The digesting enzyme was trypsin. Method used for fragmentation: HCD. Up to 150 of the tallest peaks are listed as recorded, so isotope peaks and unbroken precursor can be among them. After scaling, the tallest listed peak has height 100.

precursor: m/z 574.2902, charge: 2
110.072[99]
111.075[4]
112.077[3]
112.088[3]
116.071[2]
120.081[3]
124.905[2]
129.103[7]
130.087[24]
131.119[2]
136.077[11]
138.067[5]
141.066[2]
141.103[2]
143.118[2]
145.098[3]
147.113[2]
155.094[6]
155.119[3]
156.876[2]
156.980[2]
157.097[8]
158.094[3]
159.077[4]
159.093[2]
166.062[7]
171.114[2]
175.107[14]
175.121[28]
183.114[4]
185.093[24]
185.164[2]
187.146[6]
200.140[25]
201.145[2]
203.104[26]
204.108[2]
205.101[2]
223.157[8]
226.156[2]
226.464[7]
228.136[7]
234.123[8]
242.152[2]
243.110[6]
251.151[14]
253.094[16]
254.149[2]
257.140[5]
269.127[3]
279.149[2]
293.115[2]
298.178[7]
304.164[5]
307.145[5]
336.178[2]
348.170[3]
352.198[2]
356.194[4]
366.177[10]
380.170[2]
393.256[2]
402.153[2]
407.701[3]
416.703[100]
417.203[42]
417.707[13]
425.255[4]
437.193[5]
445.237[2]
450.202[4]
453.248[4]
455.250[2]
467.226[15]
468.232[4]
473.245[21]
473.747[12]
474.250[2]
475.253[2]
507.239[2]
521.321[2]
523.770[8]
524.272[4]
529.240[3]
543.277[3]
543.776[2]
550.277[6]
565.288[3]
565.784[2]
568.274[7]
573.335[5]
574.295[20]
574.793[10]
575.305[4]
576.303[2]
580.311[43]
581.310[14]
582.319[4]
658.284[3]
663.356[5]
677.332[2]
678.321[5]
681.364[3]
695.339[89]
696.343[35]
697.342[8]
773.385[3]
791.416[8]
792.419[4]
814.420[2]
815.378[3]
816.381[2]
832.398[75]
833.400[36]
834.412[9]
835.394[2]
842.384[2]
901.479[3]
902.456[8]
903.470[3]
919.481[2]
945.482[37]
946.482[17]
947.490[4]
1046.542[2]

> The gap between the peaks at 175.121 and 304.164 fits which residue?
Gap of 129.043 observed, consistent with residue mass 129.043 for glutamate (E).

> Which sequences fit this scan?
TTLHDLYER (confident)

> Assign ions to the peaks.
175.12 -> y1, 304.16 -> y2, 467.23 -> y3, 580.31 -> y4, 695.34 -> y5, 348.17 -> y5++, 832.40 -> y6, 416.70 -> y6++, 945.48 -> y7, 473.25 -> y7++, 523.77 -> y8++, 203.10 -> b2, 453.25 -> b4, 568.27 -> b5, 681.36 -> b6, 158.09 -> y1-NH3, 450.20 -> y3-NH3, 677.33 -> y5-H2O, 815.38 -> y6-NH3, 407.70 -> y6-H2O++, 185.09 -> b2-H2O, 298.18 -> b3-H2O, 175.11 -> a2, 425.26 -> a4, 565.29 -> prec-H2O++, 574.30 -> prec++, 223.16 -> int. LH-CO, 251.15 -> int. LH, 253.09 -> int. HD, 293.12 -> int. YE, 352.20 -> int. TLH, 366.18 -> int. LHD, 529.24 -> int. HDLY, 110.07 -> H immonium, 112.09 -> R-NH3 immonium, 136.08 -> Y immonium, 111.08 -> H immonium 13C, 204.11 -> b2 13C, 417.20 -> y6++ 13C, 417.71 -> y6++ 13C2, 468.23 -> y3 13C, 473.75 -> y7++ 13C, 474.25 -> y7++ 13C2, 524.27 -> y8++ 13C, 565.78 -> prec-H2O++ 13C, 574.79 -> prec++ 13C, 581.31 -> y4 13C, 696.34 -> y5 13C, 697.34 -> y5 13C2, 816.38 -> y6-NH3 13C, 833.40 -> y6 13C, 946.48 -> y7 13C, 947.49 -> y7 13C2
Probably co-isolated: NLQGALLGHHS/2 at m/z 573.80, with 228.14 -> b2, 243.11 -> y2, 356.19 -> b3, 380.17 -> y3, 437.19 -> y4, 550.28 -> y5, 663.36 -> y6, 791.42 -> y8, 919.48 -> y9